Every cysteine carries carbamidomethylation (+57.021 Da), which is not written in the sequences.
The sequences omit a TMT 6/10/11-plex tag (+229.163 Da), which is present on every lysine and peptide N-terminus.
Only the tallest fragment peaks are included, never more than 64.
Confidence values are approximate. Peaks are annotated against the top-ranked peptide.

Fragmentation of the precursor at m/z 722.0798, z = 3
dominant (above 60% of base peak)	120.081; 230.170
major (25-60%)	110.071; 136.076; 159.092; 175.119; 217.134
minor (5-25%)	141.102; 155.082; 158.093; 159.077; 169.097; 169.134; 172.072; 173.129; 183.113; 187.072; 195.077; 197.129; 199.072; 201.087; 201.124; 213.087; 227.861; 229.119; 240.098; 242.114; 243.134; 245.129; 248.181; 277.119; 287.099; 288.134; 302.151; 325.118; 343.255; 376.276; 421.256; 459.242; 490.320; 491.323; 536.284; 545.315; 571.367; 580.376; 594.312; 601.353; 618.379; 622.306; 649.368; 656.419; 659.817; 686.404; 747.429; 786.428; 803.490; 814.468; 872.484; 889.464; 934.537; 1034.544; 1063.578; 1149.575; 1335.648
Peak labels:
y(1)	376.28
y(2)	490.32
y(3)	618.38
b(1)	343.26
b(4)	656.42
b(5)	803.49
y(3)-NH3	601.35
immonium F	120.08
cleaved tag	230.17
Putative IDs:
* LLAEFEESISVVQNK | probable, 90%
PTMs: only the fixed ones | Chemical formula: C92[13C]8H164N20[15N]2O30 | Calculated monoisotopic mass: 2163.2193 Da | Bonds covered: 6 of 14

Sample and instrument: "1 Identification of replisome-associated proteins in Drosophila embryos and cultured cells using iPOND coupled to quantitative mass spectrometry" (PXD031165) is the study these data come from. Source species: Drosophila melanogaster. Recorded for this sample: extract: iPOND streptavidin pull-down of EdU-labelled nascent chromatin; multiplexed conditions: EdU pulse and thymidine chase replicates. The proteins underwent trypsin digestion. MS/MS fragmentation: HCD.